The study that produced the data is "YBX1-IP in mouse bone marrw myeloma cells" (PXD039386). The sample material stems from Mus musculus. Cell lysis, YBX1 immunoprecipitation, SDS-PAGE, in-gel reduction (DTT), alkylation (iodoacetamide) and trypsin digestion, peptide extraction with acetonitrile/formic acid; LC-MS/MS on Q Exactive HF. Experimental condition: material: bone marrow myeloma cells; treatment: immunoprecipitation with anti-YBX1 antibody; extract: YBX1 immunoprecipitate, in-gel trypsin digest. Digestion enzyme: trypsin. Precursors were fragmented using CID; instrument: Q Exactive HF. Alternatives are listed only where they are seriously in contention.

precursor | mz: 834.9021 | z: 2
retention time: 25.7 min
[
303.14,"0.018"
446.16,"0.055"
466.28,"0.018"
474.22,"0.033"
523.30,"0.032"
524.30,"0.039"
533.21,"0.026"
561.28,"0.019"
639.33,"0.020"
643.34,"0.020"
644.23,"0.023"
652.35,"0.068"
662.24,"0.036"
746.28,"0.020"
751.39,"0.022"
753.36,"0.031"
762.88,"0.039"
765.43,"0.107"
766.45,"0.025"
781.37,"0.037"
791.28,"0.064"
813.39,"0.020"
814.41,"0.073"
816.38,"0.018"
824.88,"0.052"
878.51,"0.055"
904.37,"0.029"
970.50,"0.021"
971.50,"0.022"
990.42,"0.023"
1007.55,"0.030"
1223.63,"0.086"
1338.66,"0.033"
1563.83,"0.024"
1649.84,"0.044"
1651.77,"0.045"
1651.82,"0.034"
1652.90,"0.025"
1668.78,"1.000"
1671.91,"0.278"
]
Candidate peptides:
#1 (+57.02)-SWDSEEILEGYKR (90%)
PTMs: carbamidomethylation on the N-terminus
Calculated monoisotopic mass: 1667.7791 Da
Intensity explained: 64%
Protein match: Asparagine--tRNA ligase, cytoplasmic (Nars1, Q8BP47)
Species: Mus musculus
Precursor neutral mass: 1667.790 Da
Stretches of unproven order: Y11-R13
Assignments: 303.14 -> a2 | 446.16 -> b3 | 466.28 -> y3 | 523.30 -> y4 | 533.21 -> b4 | 644.23 -> b5-H2O | 652.35 -> y5 | 662.24 -> b5 | 762.88 -> y12++ | 765.43 -> y6 | 791.28 -> b6 | 878.51 -> y7 | 904.37 -> b7 | 1007.55 -> y8 | 1223.63 -> y10 | 1338.66 -> y11 | 1668.78 -> parent